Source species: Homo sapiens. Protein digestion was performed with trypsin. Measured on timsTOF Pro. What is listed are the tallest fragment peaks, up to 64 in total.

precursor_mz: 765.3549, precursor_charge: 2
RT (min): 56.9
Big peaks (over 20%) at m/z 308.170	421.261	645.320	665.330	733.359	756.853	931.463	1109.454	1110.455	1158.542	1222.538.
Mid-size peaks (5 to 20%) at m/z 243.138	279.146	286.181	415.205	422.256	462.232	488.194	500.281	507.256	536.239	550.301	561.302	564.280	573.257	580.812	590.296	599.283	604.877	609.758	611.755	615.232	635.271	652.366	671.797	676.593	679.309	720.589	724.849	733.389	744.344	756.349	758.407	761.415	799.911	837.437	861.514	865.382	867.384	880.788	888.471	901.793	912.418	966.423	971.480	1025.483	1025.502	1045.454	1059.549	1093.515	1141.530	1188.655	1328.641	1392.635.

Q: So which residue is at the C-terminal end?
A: Arginine, symbol R.

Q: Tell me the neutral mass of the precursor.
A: 1528.695 Da, where the mass equals 2 times (m/z − 1.00728).

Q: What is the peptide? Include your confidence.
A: HGIIEDWDLM[+15.9949]ER
Confidence: confident, 99%

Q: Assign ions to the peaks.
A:
b3	308.170
b4	421.261
y4-CH4SO	500.281
b5	550.301
y4	564.280
b6	665.330
y5	679.309
precursor-CH4SO^2	733.359
precursor-H2O^2	756.349
precursor-NH3^2	756.853
y6	865.382
b8	966.423
y8-CH4SO	1045.454
y8	1109.454
y9-CH4SO	1158.542
y9	1222.538
y11-CH4SO	1328.641
y11	1392.635

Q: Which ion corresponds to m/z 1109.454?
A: The peak at m/z 1109.454 is the ion y8, which here means the last 8 residues (EDWDLMER), charge 1+.

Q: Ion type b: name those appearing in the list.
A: b3, b4, b5, b6 and b8.

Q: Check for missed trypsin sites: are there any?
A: Zero missed sites.